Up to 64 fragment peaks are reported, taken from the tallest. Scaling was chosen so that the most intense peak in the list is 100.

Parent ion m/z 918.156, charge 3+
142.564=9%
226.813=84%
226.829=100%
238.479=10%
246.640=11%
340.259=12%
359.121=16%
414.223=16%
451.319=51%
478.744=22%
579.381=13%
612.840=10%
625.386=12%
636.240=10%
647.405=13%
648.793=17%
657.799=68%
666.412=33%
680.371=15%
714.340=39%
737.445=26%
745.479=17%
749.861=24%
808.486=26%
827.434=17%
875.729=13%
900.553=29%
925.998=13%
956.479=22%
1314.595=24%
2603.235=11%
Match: [TMTpro]-FNNFEENDIAVALYAASQK[TMTpro] (99%)
Modifications: a TMTpro tag on the N-terminus and a TMTpro tag on K19; Calculated monoisotopic mass: 2751.4365 Da; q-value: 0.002; From protein: Polyphosphate kinase (ppk, Q6MP55); Taxon: Bdellovibrio bacteriovorus; Precursor neutral mass: 2751.446 Da; Stretches of unproven order: F1-N3, E6-D8, I9-Y14
Peak labels:
451.319  y1+
579.381  y2+
666.412  y3+
737.445  y4+
808.486  y5+
680.371  b3+
827.434  b4+
956.479  b5+
1314.595  b8+
359.121  internal-END

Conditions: The material is from Bdellovibrio bacteriovorus HD100. Conditions of this sample: strain: HD100 and K-12 MG1655; material: cell pellet; genotype: wild type; medium: Ca/HEPES buffer. The proteins were cleaved with trypsin. The peptides were measured on Orbitrap Fusion Lumos.